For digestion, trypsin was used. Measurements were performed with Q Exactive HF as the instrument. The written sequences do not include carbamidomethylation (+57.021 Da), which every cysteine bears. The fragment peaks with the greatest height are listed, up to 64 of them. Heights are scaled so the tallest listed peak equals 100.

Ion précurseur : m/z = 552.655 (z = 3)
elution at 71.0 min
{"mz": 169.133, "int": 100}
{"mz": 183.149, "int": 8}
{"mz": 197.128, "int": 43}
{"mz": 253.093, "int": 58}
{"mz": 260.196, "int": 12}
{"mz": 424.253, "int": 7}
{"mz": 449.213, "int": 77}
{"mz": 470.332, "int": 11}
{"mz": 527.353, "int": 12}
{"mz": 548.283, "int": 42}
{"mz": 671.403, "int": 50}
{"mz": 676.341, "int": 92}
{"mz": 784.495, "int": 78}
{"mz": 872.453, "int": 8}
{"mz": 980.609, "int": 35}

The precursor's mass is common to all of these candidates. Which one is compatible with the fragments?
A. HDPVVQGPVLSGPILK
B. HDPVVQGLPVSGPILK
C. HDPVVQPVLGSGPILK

HDPVVQPVLGSGPILK, labeled C.

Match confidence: very strong, 99%
Peak annotations:
ion	m/z
internal PV-CO	169.13
internal PV	197.13
b2	253.09
y2	260.20
internal PVVQ	424.25
b4	449.21
y4	470.33
y5	527.35
b5	548.28
y7	671.40
b6	676.34
y8	784.50
b8	872.45
y10	980.61